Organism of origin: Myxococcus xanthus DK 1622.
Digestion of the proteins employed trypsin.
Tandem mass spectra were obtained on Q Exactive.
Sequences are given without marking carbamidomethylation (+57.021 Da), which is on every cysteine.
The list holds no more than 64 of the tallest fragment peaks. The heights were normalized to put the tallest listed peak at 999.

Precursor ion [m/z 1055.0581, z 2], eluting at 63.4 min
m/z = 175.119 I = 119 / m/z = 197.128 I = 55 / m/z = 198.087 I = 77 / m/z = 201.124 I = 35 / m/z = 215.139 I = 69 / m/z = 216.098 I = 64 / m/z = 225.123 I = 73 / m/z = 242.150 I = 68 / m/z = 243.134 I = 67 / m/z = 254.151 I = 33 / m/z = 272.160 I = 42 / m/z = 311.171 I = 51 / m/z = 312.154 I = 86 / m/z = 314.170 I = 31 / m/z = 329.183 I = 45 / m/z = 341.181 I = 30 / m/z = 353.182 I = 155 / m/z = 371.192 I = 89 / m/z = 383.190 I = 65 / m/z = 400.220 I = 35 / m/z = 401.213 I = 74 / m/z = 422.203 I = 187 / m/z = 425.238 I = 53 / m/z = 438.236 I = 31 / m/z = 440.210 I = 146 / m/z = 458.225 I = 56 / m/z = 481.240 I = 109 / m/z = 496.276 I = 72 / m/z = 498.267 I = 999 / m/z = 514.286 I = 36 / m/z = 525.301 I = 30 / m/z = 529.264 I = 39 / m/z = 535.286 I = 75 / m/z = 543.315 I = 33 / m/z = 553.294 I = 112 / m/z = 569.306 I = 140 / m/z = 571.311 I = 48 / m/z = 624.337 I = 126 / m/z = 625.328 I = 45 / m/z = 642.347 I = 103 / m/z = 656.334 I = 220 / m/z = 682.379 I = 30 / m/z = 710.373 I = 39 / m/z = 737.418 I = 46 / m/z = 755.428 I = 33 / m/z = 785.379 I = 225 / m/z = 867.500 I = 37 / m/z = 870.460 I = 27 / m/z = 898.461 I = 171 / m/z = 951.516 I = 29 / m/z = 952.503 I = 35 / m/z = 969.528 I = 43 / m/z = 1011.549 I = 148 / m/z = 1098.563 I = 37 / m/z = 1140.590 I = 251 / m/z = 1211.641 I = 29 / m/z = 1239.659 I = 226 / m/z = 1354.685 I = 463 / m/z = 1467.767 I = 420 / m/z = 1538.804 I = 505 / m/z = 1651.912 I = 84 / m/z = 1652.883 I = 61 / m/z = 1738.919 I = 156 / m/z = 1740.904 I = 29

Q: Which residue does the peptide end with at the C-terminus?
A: R, arginine.

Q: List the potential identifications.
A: ELQSLALDVELLESAPPER
Assignment confidence: 99%

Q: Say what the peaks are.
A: y1 at 175.119, y3 at 401.213, y4 at 498.267, y5 at 569.306, y6 at 656.334, y7 at 785.379, y8 at 898.461, y9 at 1011.549, y10 at 1140.590, y11 at 1239.659, y12 at 1354.685, y13 at 1467.767, y14 at 1538.804, y16 at 1738.919, b2 at 243.134, b3 at 371.192, b4 at 458.225, b5 at 571.311, b6 at 642.347, b7 at 755.428, b8 at 870.460, b9 at 969.528, b10 at 1098.563, b11 at 1211.641, y4-NH3 at 481.240, b2-H2O at 225.123, b3-H2O at 353.182, b4-H2O at 440.210, b5-H2O at 553.294, b6-H2O at 624.337, b7-H2O at 737.418, b9-H2O at 951.516, b9-NH3 at 952.503, a2 at 215.139, a5 at 543.315, internal QS-H2O at 198.087, internal SL at 201.124, internal QS at 216.098, internal LQ at 242.150, internal SLA-H2O at 254.151, internal SLA at 272.160, internal LQS-H2O at 311.171, internal LQS at 329.183, internal QSLA at 400.220